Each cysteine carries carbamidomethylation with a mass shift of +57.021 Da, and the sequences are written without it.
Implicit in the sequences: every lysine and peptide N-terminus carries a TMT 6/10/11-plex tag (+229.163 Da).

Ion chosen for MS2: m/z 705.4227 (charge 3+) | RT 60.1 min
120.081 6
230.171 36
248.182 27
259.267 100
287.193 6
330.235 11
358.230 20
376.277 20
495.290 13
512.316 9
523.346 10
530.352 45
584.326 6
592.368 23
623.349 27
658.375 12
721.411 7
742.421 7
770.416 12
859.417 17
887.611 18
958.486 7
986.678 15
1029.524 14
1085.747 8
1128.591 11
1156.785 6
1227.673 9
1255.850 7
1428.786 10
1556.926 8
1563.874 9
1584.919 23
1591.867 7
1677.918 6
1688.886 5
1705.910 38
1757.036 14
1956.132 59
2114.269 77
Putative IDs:
  GAPEGW[Dioxidation]VAVVKPGK (highly likely)
Molecular formula: C89[13C]12H163N20[15N]3O25
Precursor mass error: -2.0 ppm
Share of listed intensity explained: 48%
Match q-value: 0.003
From protein: Large ribosomal subunit protein uL16 (rplP, P14577)
Stretches of unproven order: P3-E4, G5-W6, P12-G13
Identified fragments: 230.171 cleaved tag | 287.193 b1 | 330.235 a2 | 358.230 b2 | 376.277 y1 | 530.352 y3 | 584.326 b4 | 859.417 b6 | 887.611 y4 | 958.486 b7 | 986.678 y5 | 1029.524 b8 | 1085.747 y6 | 1128.591 b9 | 1156.785 y7 | 1255.850 y8 | 1556.926 a11 | 1584.919 b11 | 1757.036 y12 | 2114.269 precursor

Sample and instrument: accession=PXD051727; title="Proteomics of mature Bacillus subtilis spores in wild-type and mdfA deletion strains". Sample origin: Bacillus subtilis PY79. The sample: strain: PY79; material: mature spores; extract: high pH reversed-phase peptide fraction; fraction: 7. Protein digestion was performed with trypsin. Which instrument? Orbitrap Fusion.